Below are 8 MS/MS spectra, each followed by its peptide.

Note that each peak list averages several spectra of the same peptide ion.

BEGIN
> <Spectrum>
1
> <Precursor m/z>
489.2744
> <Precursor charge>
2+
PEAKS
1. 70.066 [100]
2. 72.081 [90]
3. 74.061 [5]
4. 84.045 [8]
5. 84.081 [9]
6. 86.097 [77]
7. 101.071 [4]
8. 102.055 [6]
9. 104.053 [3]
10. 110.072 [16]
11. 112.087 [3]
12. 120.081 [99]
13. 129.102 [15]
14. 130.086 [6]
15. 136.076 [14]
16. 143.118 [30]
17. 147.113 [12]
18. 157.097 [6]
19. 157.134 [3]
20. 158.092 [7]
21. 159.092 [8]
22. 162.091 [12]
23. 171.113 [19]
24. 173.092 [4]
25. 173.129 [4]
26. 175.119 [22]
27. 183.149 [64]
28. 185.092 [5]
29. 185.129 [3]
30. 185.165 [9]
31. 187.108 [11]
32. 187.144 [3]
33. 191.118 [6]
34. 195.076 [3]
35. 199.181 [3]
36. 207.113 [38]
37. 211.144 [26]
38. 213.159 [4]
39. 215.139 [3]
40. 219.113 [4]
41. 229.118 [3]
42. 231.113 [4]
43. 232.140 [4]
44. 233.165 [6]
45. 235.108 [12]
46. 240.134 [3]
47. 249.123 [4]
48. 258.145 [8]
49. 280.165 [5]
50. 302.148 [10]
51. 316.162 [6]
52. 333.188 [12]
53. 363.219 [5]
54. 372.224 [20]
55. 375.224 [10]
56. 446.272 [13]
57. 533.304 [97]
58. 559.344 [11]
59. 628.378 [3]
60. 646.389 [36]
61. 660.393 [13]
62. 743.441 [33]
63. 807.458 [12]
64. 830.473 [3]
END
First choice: FSPLSITGR
Confidence: 99%
From protein: Phenylalanine--tRNA ligase beta subunit (pheT, P07395)
Peak annotations:
70.066	P immonium
74.061	T immonium
86.097	L/I immonium
112.087	R-NH3 immonium
120.081	F immonium
157.097	int(SP-CO)
158.092	y(1)-NH3
175.119	y(1)
183.149	int(PL-CO)
185.092	int(SP)
187.144	int(IT-CO)
207.113	a(2)
211.144	int(PL)
215.139	int(IT)
232.140	y(2)
235.108	b(2)
316.162	y(3)-NH3
333.188	y(3)
363.219	y(7)-H2O^2+
372.224	y(7)^2+
446.272	y(4)
533.304	y(5)
628.378	y(6)-H2O
646.389	y(6)
743.441	y(7)
830.473	y(8)

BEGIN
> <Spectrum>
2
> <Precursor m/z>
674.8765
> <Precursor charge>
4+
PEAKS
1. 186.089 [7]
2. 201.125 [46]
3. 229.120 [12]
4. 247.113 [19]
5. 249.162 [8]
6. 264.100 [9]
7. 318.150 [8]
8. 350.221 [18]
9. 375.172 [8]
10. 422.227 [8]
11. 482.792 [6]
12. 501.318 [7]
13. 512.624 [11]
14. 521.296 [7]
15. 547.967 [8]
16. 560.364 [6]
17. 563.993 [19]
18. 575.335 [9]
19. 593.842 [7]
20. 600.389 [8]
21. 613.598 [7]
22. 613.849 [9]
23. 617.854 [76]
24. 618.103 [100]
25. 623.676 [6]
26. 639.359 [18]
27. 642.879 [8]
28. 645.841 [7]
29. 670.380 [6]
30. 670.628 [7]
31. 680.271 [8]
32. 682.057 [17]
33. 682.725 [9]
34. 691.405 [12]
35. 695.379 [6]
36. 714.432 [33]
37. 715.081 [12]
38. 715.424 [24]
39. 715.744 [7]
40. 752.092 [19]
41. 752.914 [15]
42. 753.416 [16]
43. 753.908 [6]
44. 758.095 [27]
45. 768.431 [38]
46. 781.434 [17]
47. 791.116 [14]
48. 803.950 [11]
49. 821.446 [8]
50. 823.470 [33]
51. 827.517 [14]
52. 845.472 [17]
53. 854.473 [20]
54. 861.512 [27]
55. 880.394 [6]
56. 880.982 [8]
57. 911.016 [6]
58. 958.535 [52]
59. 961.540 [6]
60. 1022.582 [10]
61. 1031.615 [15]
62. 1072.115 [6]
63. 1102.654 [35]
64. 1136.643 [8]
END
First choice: EVPVEVKPEVRVEGGQHLNVNVLR
Confidence: 99%
From protein: Autonomous glycyl radical cofactor (grcA, P68066)
Peak annotations:
201.125	a(2)
229.120	b(2)
482.792	y(8)^2+
501.318	y(4)
563.993	y(15)^3+
575.335	y(10)^2+
600.389	y(5)
617.854	y(22)^4+
618.103	y(22)^4+ isotope
639.359	y(17)^3+
670.380	precursor-H2O^4+
670.628	precursor-NH3^4+
682.057	y(18)^3+
714.432	y(6)
715.081	y(19)^3+
715.424	y(19)^3+ isotope
758.095	y(20)^3+
791.116	y(21)^3+
823.470	y(22)^3+
827.517	y(7)
958.535	y(17)^2+
1022.582	y(18)^2+
1072.115	y(19)^2+
1136.643	y(20)^2+

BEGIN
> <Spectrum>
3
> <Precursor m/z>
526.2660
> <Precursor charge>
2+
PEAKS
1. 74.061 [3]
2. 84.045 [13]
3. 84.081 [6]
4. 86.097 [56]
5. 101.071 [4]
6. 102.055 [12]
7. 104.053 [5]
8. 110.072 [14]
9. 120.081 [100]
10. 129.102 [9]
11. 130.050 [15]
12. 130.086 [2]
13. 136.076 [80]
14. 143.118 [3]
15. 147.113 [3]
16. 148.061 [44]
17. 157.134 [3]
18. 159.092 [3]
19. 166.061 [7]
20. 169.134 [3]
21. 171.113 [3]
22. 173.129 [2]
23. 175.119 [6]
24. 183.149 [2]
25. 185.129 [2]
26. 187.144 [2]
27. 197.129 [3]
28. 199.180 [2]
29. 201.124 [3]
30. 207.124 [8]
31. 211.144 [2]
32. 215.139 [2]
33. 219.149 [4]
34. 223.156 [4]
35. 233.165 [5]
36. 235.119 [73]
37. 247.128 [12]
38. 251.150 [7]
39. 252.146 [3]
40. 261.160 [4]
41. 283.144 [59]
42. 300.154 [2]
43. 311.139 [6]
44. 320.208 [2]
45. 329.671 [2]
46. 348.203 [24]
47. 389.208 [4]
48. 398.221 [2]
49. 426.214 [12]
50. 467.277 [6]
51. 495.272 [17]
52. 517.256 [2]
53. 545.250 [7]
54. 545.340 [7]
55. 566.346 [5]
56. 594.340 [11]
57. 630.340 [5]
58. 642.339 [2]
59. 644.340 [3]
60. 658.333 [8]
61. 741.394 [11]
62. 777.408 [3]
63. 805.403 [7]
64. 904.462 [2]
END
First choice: FYPHIFVE
Confidence: 99%
From protein: Putative acid--amine ligase YgiC (ygiC, P0ADT5)
Peak annotations:
84.045	E-H2O immonium
86.097	L/I immonium
102.055	E immonium
110.072	H immonium
120.081	F immonium
130.050	y(1)-H2O
136.076	Y immonium
148.061	y(1)
207.124	int(PH-CO)
223.156	int(HI-CO)
233.165	int(IF-CO)
235.119	int(PH)
247.128	y(2)
251.150	int(HI)
261.160	int(IF)
283.144	a(2)
311.139	b(2)
329.671	b(5)^2+
348.203	int(PHI)
398.221	int(HIF)
495.272	int(PHIF)
517.256	precursor-H2O^2+
545.250	b(4)
594.340	int(PHIFV)
630.340	a(5)
644.340	y(5)
658.333	b(5)
741.394	y(6)
777.408	a(6)
805.403	b(6)

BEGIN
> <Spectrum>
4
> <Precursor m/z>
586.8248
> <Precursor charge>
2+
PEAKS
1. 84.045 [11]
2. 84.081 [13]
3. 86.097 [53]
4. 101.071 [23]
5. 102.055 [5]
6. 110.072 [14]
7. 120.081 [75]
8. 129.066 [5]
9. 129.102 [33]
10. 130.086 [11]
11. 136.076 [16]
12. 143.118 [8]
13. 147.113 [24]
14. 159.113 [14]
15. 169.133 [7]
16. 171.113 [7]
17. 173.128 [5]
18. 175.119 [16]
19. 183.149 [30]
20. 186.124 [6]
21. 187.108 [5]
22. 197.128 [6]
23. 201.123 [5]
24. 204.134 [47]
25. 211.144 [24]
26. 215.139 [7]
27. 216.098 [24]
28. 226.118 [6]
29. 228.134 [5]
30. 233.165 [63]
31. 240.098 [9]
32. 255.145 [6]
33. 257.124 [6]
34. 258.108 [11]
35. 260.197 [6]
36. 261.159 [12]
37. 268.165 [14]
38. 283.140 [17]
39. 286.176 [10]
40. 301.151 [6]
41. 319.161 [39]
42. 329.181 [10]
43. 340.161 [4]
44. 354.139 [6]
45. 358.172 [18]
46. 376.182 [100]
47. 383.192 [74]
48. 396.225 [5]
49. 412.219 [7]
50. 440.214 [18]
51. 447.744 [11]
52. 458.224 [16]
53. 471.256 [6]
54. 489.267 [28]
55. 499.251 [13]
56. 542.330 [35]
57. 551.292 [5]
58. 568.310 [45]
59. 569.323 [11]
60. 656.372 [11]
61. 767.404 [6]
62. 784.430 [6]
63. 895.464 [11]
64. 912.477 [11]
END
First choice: FIQQNPGQLK
Confidence: 99%
From protein: DNA helicase IV (helD, P15038)
Peak annotations:
84.045	Q-NH3 immonium
84.081	K-NH3 immonium
86.097	L/I immonium
101.071	Q immonium
120.081	F immonium
129.102	y(1)-H2O
130.086	y(1)-NH3
147.113	y(1)
233.165	a(2)
260.197	y(2)
261.159	b(2)
283.140	int(PGQ)
340.161	int(QNP)
396.225	int(PGQL)
542.330	y(5)
656.372	y(6)
784.430	y(7)

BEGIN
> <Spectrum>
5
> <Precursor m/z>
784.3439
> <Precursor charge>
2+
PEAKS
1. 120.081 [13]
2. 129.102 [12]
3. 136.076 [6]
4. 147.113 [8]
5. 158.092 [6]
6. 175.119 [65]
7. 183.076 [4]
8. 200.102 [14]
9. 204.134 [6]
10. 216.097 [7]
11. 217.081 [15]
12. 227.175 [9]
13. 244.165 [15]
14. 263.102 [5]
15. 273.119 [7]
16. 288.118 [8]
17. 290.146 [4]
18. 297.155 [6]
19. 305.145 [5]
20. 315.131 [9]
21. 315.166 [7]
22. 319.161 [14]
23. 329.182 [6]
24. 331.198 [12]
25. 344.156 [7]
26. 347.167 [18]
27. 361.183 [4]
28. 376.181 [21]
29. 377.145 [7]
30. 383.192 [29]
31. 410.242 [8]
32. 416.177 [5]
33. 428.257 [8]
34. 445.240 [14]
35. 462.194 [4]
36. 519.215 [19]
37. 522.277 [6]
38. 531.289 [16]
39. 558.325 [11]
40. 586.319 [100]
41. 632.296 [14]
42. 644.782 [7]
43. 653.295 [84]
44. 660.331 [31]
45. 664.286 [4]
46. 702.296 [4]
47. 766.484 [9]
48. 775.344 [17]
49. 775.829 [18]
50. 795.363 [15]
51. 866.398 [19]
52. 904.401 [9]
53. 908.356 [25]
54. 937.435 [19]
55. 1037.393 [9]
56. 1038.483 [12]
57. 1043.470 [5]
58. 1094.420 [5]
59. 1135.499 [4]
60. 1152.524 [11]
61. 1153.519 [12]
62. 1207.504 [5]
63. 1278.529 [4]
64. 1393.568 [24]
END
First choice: FDNMREDEGLADR
Confidence: 99%
From protein: Alkyl hydroperoxide reductase C (ahpC, P0AE08)
Peak annotations:
120.081	F immonium
158.092	y(1)-NH3
175.119	y(1)
263.102	b(2)
273.119	y(2)-NH3
290.146	y(2)
344.156	y(3)-NH3
361.183	y(3)
377.145	b(3)
531.289	y(5)
644.782	y(11)-NH3^2+
653.295	y(11)^2+
660.331	y(6)
664.286	b(5)
702.296	y(12)-NH3^2+
775.829	precursor-NH3^2+
904.401	y(8)
908.356	b(7)
1037.393	b(8)
1043.470	y(9)-NH3
1094.420	b(9)
1207.504	b(10)
1393.568	b(12)

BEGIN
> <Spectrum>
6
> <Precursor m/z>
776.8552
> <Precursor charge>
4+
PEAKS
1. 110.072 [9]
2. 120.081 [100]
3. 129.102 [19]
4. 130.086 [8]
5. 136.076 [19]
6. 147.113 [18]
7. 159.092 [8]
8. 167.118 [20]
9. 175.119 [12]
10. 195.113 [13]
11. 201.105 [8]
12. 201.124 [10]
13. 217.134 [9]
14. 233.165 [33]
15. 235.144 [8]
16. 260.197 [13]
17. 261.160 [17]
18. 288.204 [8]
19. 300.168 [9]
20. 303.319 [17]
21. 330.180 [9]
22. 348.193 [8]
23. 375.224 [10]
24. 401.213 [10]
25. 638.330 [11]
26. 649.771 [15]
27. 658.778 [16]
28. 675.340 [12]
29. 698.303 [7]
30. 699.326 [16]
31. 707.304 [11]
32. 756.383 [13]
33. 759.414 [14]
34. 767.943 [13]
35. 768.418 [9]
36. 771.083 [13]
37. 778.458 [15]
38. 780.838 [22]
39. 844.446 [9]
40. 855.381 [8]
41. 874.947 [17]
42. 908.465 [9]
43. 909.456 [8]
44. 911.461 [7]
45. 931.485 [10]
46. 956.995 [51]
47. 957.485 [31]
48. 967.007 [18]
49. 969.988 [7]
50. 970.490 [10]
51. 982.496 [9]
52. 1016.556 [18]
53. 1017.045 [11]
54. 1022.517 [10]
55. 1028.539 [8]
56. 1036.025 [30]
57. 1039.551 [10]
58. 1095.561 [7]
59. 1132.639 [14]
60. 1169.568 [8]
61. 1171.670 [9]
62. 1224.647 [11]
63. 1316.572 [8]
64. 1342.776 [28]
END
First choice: GDIHYHDLDYSPFFPMFNC(cam)M(ox)LIDLK
Confidence: 90%
From protein: Anaerobic ribonucleoside-triphosphate reductase (nrdD, P28903)
Peak annotations:
110.072	H immonium
120.081	F immonium
129.102	y(1)-H2O
130.086	y(1)-NH3
136.076	Y immonium
147.113	y(1)
260.197	y(2)
375.224	y(3)
649.771	b(11)-H2O^2+
658.778	b(11)^2+
698.303	b(12)-H2O^2+
699.326	y(11)^2+
707.304	b(12)^2+
780.838	b(13)^2+
908.465	y(7)
909.456	y(7) isotope
1022.517	y(8)
1169.568	y(9)
1316.572	b(11)

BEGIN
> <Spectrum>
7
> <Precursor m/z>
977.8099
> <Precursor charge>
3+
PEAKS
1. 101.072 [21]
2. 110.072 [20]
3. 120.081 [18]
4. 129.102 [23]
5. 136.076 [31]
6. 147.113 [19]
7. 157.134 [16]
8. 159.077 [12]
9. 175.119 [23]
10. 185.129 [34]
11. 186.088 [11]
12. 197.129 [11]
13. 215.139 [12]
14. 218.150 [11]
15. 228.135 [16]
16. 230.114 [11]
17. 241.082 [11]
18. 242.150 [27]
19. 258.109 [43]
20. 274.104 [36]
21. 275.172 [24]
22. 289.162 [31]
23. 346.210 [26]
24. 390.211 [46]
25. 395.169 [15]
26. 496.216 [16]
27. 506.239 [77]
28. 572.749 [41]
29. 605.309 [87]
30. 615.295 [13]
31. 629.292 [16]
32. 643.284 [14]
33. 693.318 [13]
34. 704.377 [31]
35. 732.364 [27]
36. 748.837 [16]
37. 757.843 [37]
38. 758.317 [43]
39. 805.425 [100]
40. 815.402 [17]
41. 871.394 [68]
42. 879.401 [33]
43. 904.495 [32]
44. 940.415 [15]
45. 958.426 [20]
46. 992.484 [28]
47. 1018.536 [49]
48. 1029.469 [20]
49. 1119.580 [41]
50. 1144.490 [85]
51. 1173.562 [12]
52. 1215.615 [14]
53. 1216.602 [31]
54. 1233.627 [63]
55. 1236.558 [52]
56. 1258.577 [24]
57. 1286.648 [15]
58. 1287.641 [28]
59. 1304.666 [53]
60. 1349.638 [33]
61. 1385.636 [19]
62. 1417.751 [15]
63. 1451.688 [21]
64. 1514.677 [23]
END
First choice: GAEHTFDISADLQELANTNVTVVC(cam)AGAK
Confidence: 99%
From protein: Pseudouridine-5'-phosphate glycosidase (psuG, P33025)
Peak annotations:
101.072	a(2)
110.072	H immonium
120.081	F immonium
129.102	y(1)-H2O
147.113	y(1)
157.134	int(LA-CO)
159.077	int(SA)
185.129	int(LA)
186.088	int(AN)
218.150	y(2)
230.114	a(3)
242.150	int(LQ)
258.109	b(3)
274.104	int(SAD)
275.172	y(3)
346.210	y(4)
395.169	b(4)
496.216	b(5)
506.239	y(5)
572.749	b(11)^2+
605.309	y(6)
615.295	a(6)
629.292	b(12)^2+
643.284	b(6)
693.318	b(13)^2+
704.377	y(7)
748.837	b(14)-H2O^2+
757.843	b(14)^2+
758.317	b(7)
805.425	y(8)
871.394	b(8)
904.495	y(9)
940.415	b(9)-H2O
958.426	b(9)
1018.536	y(10)
1029.469	b(10)
1119.580	y(11)
1144.490	b(11)
1215.615	y(12)-H2O
1216.602	y(12)-NH3
1233.627	y(12)
1286.648	y(13)-H2O
1287.641	y(13)-NH3
1304.666	y(13)
1385.636	b(13)
1417.751	y(14)
1514.677	b(14)

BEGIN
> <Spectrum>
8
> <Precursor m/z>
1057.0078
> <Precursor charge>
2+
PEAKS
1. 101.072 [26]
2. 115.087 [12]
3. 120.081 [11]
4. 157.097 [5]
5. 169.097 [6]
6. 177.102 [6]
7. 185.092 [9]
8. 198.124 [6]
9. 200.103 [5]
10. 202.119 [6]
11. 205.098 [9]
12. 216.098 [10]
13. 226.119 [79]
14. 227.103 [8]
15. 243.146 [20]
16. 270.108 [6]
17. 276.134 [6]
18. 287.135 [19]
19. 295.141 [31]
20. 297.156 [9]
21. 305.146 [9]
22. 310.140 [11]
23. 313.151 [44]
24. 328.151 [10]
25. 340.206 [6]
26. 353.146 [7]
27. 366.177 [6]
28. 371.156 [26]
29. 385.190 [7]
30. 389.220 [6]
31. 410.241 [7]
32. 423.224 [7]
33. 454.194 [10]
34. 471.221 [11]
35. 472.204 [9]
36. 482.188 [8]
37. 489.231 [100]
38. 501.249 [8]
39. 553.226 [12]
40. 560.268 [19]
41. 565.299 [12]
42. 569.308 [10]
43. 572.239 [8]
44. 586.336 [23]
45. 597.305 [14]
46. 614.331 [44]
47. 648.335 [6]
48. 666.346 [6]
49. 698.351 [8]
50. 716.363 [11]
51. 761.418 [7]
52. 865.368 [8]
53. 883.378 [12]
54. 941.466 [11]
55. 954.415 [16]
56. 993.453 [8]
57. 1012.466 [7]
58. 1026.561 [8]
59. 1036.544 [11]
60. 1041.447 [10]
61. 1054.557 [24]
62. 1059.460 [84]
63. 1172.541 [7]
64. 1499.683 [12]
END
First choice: GFAPQLPETLPGTDEAPSQAS
Confidence: 90%
From protein: Chromosome partition protein MukB (mukB, P22523)
Peak annotations:
101.072	Q immonium
120.081	F immonium
157.097	int(PS-CO)
169.097	int(AP)
177.102	a(2)
185.092	int(PS)
198.124	int(PQ-CO)
200.103	int(QA)
205.098	b(2)
216.098	int(SQ)
226.119	int(PQ)
227.103	int(PE)
276.134	b(3)
287.135	y(3)-H2O
295.141	int(PSQ-H2O)
297.156	int(APQ)
305.146	y(3)
310.140	int(PET-H2O)
313.151	int(PSQ)
328.151	int(PET)
371.156	int(PGTD)
410.241	int(APQL)
471.221	y(5)-H2O
472.204	y(5)-NH3
489.231	y(5)
501.249	b(5)
560.268	y(6)
565.299	int(PQLPE)
586.336	a(6)
597.305	b(6)-NH3
614.331	b(6)
666.346	int(PQLPET)
941.466	b(9)
1026.561	a(10)
1036.544	b(10)-H2O
1041.447	y(11)-H2O
1054.557	b(10)
1059.460	y(11)
1172.541	y(12)
1499.683	y(15)

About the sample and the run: Sample: Escherichia coli. Fragmentation method: HCD.